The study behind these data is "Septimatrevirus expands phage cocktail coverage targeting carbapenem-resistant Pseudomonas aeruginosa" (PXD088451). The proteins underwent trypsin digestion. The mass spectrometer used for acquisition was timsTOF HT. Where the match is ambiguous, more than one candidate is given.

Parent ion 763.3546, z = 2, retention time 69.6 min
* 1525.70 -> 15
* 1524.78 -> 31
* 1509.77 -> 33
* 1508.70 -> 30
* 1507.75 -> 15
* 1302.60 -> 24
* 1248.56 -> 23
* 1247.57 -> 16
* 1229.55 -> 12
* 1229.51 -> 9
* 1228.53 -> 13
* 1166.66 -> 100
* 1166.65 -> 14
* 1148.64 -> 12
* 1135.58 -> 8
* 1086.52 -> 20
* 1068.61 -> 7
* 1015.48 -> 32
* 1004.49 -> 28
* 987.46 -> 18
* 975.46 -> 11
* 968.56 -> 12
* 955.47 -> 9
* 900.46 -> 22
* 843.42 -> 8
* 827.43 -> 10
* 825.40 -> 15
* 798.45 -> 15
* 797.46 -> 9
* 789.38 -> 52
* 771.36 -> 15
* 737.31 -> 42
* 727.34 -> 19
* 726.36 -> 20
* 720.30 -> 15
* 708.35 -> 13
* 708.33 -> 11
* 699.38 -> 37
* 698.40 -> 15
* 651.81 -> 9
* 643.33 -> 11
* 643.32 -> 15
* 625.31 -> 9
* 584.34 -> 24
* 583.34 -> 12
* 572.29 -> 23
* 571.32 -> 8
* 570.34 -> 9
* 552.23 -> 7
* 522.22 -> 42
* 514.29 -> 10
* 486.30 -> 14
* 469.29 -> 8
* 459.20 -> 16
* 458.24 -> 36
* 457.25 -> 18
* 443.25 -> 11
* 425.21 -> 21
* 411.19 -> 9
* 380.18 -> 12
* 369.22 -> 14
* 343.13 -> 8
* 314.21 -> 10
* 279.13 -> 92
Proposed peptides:
  YTEQPGIWNGTPY (prob. 0.85)
Chemical formula: C71H96N16O22
Calculated monoisotopic mass: 1524.6885 Da
Matched intensity: 31%
Bond coverage: 5 of 12
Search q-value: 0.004
Precursor neutral mass: 1524.695 Da
Order not shown by the fragments: Y1-Q4, P5-I7, N9-G10, P12-Y13
Peaks accounted for: y2 (279.13), b7 (789.38), y6 (737.31), b4 (522.22), y9 (1004.49), y9-NH3 (987.46), internal WNGT (459.20), b11 (1247.57), precursor (1525.70), y6-NH3 (720.30), b7-H2O (771.36), y3 (380.18), b11-H2O (1229.55), b8 (975.46), internal PGIWNG (625.31)